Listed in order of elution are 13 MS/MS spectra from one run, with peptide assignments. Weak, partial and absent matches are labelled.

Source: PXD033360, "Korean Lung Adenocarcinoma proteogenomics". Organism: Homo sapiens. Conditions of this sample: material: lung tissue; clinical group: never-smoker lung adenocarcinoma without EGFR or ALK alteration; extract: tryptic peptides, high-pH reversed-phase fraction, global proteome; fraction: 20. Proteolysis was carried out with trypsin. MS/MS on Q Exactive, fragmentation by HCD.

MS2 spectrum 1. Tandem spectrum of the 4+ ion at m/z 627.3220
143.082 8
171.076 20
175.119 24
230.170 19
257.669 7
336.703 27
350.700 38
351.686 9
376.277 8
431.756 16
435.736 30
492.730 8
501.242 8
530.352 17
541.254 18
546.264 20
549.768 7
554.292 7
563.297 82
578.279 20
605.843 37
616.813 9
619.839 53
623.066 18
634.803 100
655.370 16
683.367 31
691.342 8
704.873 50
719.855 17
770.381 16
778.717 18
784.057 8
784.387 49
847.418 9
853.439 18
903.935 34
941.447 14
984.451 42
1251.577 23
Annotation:
- int(P(ox)G-CO), 143.082
- int(P(ox)G), 171.076
- y1, 175.119
- whole tag, 230.170
- b3 2+, 257.669
- b5 2+, 350.700
- y7 2+, 351.686
- b7 2+, 435.736
- y10-NH3 2+, 492.730
- y10 2+, 501.242
- y11-NH3 2+, 541.254
- y6, 546.264
- y11 2+, 549.768
- b10-H2O 2+, 554.292
- b10 2+, 563.297
- y12 2+, 578.279
- b11 2+, 619.839
- prec-NH3 4+, 623.066
- y13 2+, 634.803
- b5-NH3, 683.367
- y14 2+, 691.342
- b13 2+, 704.873
- y15 2+, 719.855
- y16 2+, 770.381
- y18 2+, 847.418
- b7-NH3, 853.439
- y19 2+, 903.935
- y10-NH3, 984.451
- y13-NH3, 1251.577
Assignment: (tmt)-GARGEP(ox)GPTGLP(ox)GPP(ox)GERGGP(ox)GSR
Probability: 75%
Next best: something unlisted, probability 25%

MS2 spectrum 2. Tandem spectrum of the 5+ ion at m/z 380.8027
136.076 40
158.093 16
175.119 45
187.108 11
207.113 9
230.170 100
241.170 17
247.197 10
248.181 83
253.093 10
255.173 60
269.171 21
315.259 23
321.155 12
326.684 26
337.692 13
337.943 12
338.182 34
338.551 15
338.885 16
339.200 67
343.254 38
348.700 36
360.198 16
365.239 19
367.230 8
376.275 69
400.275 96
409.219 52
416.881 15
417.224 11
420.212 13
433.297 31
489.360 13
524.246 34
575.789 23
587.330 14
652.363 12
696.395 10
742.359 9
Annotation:
- immonium Y, 136.076
- y1-NH3, 158.093
- y1, 175.119
- whole tag, 230.170
- int(HD), 253.093
- b3 2+, 269.171
- a1, 315.259
- y2-NH3, 321.155
- b4 2+, 326.684
- y2, 338.182
- b1, 343.254
- b2, 400.275
- y3, 409.219
- int(PYR), 417.224
- y4, 524.246
- y9 2+, 575.789
- int(PYRLG), 587.330
- b4, 652.363
Assignment: (tmt)-LGHDPYRLGHDAYR isolated at M+1
Probability: 98%

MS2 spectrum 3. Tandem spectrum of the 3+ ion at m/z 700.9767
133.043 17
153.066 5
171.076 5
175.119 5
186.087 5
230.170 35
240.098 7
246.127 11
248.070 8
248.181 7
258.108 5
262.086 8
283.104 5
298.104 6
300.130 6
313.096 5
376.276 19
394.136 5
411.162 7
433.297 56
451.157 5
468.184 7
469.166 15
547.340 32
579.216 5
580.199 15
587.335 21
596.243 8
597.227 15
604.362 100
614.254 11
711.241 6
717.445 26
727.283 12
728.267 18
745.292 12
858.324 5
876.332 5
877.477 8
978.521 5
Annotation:
- immonium C(cam), 133.043
- b2, 186.087
- whole tag, 230.170
- int(SC(cam)), 248.070
- int(C(cam)T), 262.086
- b3-NH3, 298.104
- int(NGQ), 300.130
- y1, 376.276
- b4-H2O, 411.162
- y2, 433.297
- b5-H2O, 468.184
- b5-NH3, 469.166
- y3, 547.340
- y4-NH3, 587.335
- b6-H2O, 596.243
- b6-NH3, 597.227
- y4, 604.362
- b6, 614.254
- y5, 717.445
- b7-H2O, 727.283
- b7-NH3, 728.267
- b7, 745.292
- b8-H2O, 858.324
- b8, 876.332
- y6, 877.477
- y7, 978.521
Assignment: QGENGQMMSC(cam)TC(cam)LGNGK(tmt)
Probability: 99%

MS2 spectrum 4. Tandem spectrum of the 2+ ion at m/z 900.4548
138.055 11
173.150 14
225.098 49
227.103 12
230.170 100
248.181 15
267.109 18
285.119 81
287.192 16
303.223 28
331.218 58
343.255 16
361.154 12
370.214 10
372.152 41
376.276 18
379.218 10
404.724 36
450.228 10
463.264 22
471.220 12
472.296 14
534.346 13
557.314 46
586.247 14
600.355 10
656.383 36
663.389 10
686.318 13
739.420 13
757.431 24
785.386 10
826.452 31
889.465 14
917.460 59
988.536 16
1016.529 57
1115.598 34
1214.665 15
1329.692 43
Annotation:
- int(SH), 225.098
- int(PE), 227.103
- whole tag, 230.170
- y2-H2O, 267.109
- y2, 285.119
- a1, 303.223
- b1, 331.218
- int(VTC(cam)), 361.154
- y3, 372.152
- y4, 471.220
- b3, 557.314
- y5, 586.247
- b4, 656.383
- int(PEVTC(cam)V), 686.318
- b5-H2O, 739.420
- b5, 757.431
- a6, 889.465
- b6, 917.460
- a7, 988.536
- b7, 1016.529
- b8, 1115.598
- b9, 1214.665
- b10, 1329.692
Assignment: (tmt)-TPEVTC(cam)VVVDVSHE
Probability: 99%

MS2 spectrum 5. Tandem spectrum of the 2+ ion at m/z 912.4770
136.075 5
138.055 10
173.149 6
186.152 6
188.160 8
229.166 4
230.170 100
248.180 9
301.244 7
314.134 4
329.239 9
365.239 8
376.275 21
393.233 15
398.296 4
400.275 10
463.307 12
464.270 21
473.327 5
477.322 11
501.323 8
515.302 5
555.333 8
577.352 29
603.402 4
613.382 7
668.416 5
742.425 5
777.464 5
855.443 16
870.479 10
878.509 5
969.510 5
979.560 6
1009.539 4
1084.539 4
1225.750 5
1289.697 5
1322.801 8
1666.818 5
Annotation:
- immonium Y, 136.075
- whole tag, 230.170
- a1, 365.239
- y1, 376.275
- b1, 393.233
- b2, 464.270
- y2, 477.322
- b3, 577.352
- b5, 855.443
- y6, 969.510
- y7, 1084.539
Assignment: (tmt)-YALYDAT(fo)YETK(tmt)
Probability: 65%
Next best: something unlisted, probability 35%

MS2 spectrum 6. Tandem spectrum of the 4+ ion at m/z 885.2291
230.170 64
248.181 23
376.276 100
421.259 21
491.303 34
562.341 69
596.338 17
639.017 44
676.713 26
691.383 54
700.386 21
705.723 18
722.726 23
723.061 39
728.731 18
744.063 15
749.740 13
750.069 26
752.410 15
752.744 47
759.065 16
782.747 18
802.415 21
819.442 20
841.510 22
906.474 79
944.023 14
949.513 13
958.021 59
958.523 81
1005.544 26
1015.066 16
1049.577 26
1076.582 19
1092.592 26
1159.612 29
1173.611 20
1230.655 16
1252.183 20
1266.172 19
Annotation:
- whole tag, 230.170
- y1, 376.276
- b5 2+, 421.259
- y2, 491.303
- y3, 562.341
- b16 3+, 639.017
- b17 3+, 676.713
- y4, 691.383
- b18 3+, 705.723
- b19 3+, 759.065
- b20 3+, 782.747
- y5-NH3, 802.415
- y5, 819.442
- b5, 841.510
- y6, 906.474
- b16-NH3 2+, 949.513
- b16 2+, 958.021
- b16 2+ 13C, 958.523
- y7, 1005.544
- y8, 1076.582
- b20 2+, 1173.611
Assignment: (tmt)-NLIRDNRVVYGGGAAEISC(cam)ALAVSQEADK(tmt) isolated at M+3
Probability: 90%
Next best: (tmt)-NLIRDN(deam)RVVYGGGAAEISC(cam)ALAVSQEADK(tmt) isolated at M+2, probability 10%
The 1 Da shift has two readings: isotope or deamidation.

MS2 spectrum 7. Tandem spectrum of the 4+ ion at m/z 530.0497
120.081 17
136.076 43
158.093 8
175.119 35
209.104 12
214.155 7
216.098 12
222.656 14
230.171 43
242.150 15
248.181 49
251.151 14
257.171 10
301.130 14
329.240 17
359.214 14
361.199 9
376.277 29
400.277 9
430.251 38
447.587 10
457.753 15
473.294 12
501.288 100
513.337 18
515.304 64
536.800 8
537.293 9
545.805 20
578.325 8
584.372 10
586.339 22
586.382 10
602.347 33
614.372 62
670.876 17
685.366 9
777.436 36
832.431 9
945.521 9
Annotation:
- immonium F, 120.081
- immonium Y, 136.076
- y1-NH3, 158.093
- y1, 175.119
- int(LQ-CO), 214.155
- y3 2+, 222.656
- whole tag, 230.171
- int(LQ), 242.150
- int(HL), 251.151
- int(YH), 301.130
- b1, 359.214
- b2, 430.251
- y10 3+, 447.587
- b6 2+, 457.753
- a3, 473.294
- b3, 501.288
- y8-H2O 2+, 536.800
- y8-NH3 2+, 537.293
- y8 2+, 545.805
- b8 2+, 578.325
- a4, 586.382
- y9 2+, 602.347
- b4, 614.372
- y10 2+, 670.876
- y5-NH3, 685.366
- b5, 777.436
- y6-NH3, 832.431
- y7-NH3, 945.521
Assignment: (tmt)-EAAIYHLQLFEELRR
Probability: 99%

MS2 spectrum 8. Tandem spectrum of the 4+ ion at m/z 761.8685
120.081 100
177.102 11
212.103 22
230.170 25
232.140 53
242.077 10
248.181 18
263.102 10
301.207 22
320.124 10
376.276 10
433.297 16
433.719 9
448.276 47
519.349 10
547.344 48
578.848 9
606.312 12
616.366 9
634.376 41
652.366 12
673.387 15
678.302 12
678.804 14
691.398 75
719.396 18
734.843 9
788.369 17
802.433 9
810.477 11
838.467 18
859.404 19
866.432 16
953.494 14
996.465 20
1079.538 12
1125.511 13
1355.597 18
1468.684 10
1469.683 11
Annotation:
- immonium F, 120.081
- whole tag, 230.170
- y2, 232.140
- int(FD), 263.102
- b1, 301.207
- int(GFD), 320.124
- b2, 448.276
- a3, 519.349
- b3, 547.344
- b4-H2O, 616.366
- b4, 634.376
- b5-H2O, 673.387
- b5, 691.398
- y7-CH4SO, 788.369
- b6, 838.467
- y8-CH4SO, 859.404
- b7, 953.494
- y9-CH4SO, 996.465
- b9-H2O, 1079.538
- y10-CH4SO, 1125.511
- y12-CH4SO, 1355.597
- y13-CH4SO, 1468.684
- y13-CH4SO 13C, 1469.683
Assignment: (tmt)-AFVSGFDGSAGTAIITEEHAAM(ox)WTDGR isolated at M+2
Probability: 85%
Next best: something unlisted, probability 15%

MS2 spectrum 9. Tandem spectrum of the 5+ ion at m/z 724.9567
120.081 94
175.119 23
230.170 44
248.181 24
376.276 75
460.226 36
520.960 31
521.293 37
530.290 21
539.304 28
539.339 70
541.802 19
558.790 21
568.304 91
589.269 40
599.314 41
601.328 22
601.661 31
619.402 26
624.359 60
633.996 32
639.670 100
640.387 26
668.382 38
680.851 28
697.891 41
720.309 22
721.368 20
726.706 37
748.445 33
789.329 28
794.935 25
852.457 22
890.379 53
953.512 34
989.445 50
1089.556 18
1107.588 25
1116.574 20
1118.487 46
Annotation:
- immonium F, 120.081
- y1, 175.119
- whole tag, 230.170
- y4, 460.226
- b12 3+, 530.290
- b7 2+, 539.304
- b13 3+, 568.304
- y5, 589.269
- b14 3+, 601.328
- b14 3+ 13C, 601.661
- b9 2+, 624.359
- b15 3+, 639.670
- b10 2+, 697.891
- y6, 720.309
- b17 3+, 726.706
- y7-H2O, 789.329
- b12 2+, 794.935
- y8-CH4SO, 890.379
- y9-CH4SO, 989.445
- b17 2+, 1089.556
- y10-CH4SO, 1118.487
Assignment: (tmt)-GRFPLYNLGFGHNVDFNFLEVM(ox)SMENNGR isolated at M+1
Probability: 85%
Next best: something unlisted, probability 15%

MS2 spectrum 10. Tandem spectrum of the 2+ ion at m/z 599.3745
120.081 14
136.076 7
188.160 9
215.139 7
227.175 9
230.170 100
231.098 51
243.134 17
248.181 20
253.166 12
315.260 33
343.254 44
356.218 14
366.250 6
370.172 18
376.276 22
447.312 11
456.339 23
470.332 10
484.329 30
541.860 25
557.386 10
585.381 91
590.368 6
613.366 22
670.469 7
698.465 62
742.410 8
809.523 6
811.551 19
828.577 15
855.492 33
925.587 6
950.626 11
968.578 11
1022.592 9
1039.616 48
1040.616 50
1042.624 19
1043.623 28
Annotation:
- int(LE-CO), 215.139
- int(LL), 227.175
- whole tag, 230.170
- y2, 231.098
- int(LE), 243.134
- a1, 315.260
- b1, 343.254
- int(LEL), 356.218
- y3-NH3, 370.172
- b2, 456.339
- b6 2+, 484.329
- a3, 557.386
- b3, 585.381
- prec-H2O 2+, 590.368
- y5, 613.366
- a4, 670.469
- b4, 698.465
- y6, 742.410
- b5, 811.551
- y7, 855.492
- b6-NH3, 950.626
Assignment: (tmt)-ILELLRPD
Probability: 99%

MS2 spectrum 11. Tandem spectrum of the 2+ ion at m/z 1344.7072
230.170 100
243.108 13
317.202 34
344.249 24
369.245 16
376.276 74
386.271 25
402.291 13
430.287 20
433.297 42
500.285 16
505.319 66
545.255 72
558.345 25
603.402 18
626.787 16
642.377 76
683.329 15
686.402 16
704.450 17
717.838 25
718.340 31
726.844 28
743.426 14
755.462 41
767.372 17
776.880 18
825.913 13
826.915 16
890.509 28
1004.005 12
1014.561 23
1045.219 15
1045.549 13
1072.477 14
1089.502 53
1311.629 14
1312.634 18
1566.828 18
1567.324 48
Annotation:
- whole tag, 230.170
- b1, 317.202
- y1, 376.276
- a2, 402.291
- b2, 430.287
- y2, 433.297
- b3, 558.345
- y4, 603.402
- b4, 686.402
- y5, 704.450
- b5, 743.426
- b9, 1311.629
- b9 13C, 1312.634
Assignment: (tmt)-SIQQGFC(cam)FNILC(cam)VGETGIGK(tmt) isolated at M+2
Probability: 90%
Next best: (tmt)-SIQQGFC(cam)FN(deam)ILC(cam)VGETGIGK(tmt) isolated at M+1, probability 10%
The 1 Da shift has two readings: isotope or deamidation.

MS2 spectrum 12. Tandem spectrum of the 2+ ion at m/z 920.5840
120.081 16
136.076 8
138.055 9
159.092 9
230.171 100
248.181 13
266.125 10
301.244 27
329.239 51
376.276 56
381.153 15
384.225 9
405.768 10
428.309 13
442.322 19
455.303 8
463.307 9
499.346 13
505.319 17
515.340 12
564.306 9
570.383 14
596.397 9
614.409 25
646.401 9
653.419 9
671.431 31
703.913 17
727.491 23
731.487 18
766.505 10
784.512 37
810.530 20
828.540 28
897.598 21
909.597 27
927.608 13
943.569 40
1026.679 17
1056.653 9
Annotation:
- whole tag, 230.171
- a1, 301.244
- b1, 329.239
- y1, 376.276
- b2, 442.322
- b3, 499.346
- y2, 505.319
- b4, 570.383
- b5-H2O, 653.419
- b5, 671.431
- y4, 731.487
- b6-H2O, 766.505
- b6, 784.512
- b7, 897.598
- y6, 943.569
- y7, 1056.653
Assignment: (tmt)-VLGATLLPDLIQ(deam)K(tmt)
Probability: 99%

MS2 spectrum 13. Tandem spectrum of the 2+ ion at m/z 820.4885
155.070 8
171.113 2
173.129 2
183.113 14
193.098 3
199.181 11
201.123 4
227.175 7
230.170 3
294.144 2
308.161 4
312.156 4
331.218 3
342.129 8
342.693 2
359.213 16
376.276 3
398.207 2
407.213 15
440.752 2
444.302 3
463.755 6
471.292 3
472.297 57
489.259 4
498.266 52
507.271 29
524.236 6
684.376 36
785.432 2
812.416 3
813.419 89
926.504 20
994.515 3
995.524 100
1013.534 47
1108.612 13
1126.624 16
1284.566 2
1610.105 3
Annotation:
- int(LG), 171.113
- int(IS-CO), 173.129
- int(IS-H2O), 183.113
- int(IL-CO), 199.181
- int(IS), 201.123
- int(IL), 227.175
- whole tag, 230.170
- a1, 331.218
- int(PDE), 342.129
- b1, 359.213
- a2, 444.302
- b2, 472.297
- b4, 684.376
- b5, 813.419
- b6, 926.504
- b7-H2O, 995.524
- b7, 1013.534
- b8-H2O, 1108.612
- b8, 1126.624
Assignment: (tmt)-EIPDEISILLLGV
Probability: 99%